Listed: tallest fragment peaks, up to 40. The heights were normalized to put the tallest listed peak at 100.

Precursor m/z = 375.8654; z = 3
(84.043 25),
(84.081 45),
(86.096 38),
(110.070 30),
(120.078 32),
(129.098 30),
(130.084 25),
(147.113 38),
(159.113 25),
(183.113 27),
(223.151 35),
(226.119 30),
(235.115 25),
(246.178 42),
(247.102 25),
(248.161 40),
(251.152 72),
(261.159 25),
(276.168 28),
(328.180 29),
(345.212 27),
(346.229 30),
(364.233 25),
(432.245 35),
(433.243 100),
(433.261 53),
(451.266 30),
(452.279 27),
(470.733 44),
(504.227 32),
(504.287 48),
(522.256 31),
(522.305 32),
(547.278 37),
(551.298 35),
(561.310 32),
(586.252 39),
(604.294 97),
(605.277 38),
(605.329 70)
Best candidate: HLLSAGDGEVK
Estimated confidence: 99%
Modified residues: none | Chemical formula: C48H80N14O17 | Theoretical neutral mass: 1124.5826 Da | Cleavages seen: 8 of 10 | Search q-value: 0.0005 | Species: Homo sapiens | Order taken from the database: H1-L2, G8-E9
Fragment ions:
y1: 147.113
y2: 246.178
y4: 432.245
y5: 547.278
y6: 604.294
b2: 251.152
b3: 364.233
b4: 451.266
b5: 522.305
y1-NH3: 130.084
b3-H2O: 346.229
b4-H2O: 433.261
b5-H2O: 504.287
b6-H2O: 561.310
immonium E-H2O: 84.043
immonium K-NH3: 84.081
immonium L/I: 86.096
immonium H: 110.070

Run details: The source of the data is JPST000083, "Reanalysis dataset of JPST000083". The sample under study is from Homo sapiens. Deep proteome profiling of a human induced pluripotent stem cell line by single-shot LC-MS/MS on a two-meter monolithic silica C18 capillary column without prefractionation. there are no experimental groups. Recorded for this sample: strain: 414C2 induced pluripotent stem cell line; material: cells. Cleaved with trypsin. Instrument: TripleTOF 5600.